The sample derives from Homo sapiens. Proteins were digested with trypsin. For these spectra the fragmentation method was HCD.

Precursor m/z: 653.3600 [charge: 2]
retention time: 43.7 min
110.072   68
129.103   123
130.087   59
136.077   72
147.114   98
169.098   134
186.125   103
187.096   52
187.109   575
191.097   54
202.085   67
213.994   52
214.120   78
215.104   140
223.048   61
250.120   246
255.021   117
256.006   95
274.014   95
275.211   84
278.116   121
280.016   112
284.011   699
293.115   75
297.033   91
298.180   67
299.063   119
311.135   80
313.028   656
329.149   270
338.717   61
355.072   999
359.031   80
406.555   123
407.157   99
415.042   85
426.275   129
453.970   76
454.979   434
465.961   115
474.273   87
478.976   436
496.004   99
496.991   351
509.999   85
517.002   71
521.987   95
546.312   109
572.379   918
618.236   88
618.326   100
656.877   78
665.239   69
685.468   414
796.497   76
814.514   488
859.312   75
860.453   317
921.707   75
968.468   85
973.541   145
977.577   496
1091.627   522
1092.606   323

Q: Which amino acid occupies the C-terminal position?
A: Lysine, symbol K.

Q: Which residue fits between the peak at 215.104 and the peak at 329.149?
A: The step is 114.045; asparagine (N) has residue mass 114.043 and matches it.

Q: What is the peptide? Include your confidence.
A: N[+0.9840]VNYEIPSLKK (strong, 95%)

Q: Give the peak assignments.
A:
- y1, 147.114
- y2, 275.211
- y5, 572.379
- y6, 685.468
- y7, 814.514
- y8, 977.577
- y9, 1091.627
- y9++, 546.312
- b2, 215.104
- b3, 329.149
- y1-H2O, 129.103
- y1-NH3, 130.087
- y7-H2O, 796.497
- b3-H2O, 311.135
- a2, 187.109
- int IPS, 298.180
- int NYE, 407.157
- int PSLK, 426.275
- imm Y, 136.077

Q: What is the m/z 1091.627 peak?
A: m/z 1091.627 represents y9, namely the last 9 residues (NYEIPSLKK), charge 1+.

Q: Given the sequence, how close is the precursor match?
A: We calculate m/z 653.3561, so the error is +6.0 ppm.